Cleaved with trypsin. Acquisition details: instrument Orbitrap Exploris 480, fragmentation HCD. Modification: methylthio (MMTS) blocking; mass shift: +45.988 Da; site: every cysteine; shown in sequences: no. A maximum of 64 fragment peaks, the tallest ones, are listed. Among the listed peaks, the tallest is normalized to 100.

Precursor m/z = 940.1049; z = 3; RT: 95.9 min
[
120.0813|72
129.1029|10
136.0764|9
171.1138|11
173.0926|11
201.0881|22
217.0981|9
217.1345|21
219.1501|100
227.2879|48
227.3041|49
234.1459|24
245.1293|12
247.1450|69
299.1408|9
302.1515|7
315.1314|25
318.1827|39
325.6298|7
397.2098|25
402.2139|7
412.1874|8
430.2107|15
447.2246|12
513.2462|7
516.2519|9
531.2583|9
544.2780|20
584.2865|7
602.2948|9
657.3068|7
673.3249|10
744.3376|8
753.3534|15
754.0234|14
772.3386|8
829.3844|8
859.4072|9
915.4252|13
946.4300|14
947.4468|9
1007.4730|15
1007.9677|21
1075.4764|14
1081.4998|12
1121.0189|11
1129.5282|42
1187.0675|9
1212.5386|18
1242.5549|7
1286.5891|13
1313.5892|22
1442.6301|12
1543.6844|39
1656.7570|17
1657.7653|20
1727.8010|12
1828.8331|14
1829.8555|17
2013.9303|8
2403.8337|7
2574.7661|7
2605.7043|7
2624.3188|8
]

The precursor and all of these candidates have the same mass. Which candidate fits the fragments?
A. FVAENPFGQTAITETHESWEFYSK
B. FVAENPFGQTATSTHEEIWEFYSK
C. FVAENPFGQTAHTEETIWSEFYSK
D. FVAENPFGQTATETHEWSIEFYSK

Answer: A, FVAENPFGQTAITETHESWEFYSK.

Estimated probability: 0.99
Ion assignments:
imm. F	120.0813
y1-H2O+	129.1029
imm. Y	136.0764
int(VA)	171.1138
int(TA)	173.0926
int(AE)	201.0881
int(PF-CO)	217.1345
a2+	219.1501
y2+	234.1459
int(PF)	245.1293
b2+	247.1450
int(PFG)	302.1515
int(AEN)	315.1314
b3+	318.1827
y3+	397.2098
int(AENP)	412.1874
y6++	430.2107
b4+	447.2246
int(PFGQT)	531.2583
y4+	544.2780
int(PFGQTA)	602.2948
y5+	673.3249
y12++	772.3386
y6+	859.4072
y7+	946.4300
y17++	1007.4730
y17++ M+1	1007.9677
y8+	1075.4764
y19-NH3++	1121.0189
y19++	1129.5282
y9+	1212.5386
y21-NH3++	1242.5549
y22++	1286.5891
y10+	1313.5892
y11+	1442.6301
y12+	1543.6844
y13+	1656.7570
y13+ M+1	1657.7653
y14+	1727.8010
y15+	1828.8331
y17+	2013.9303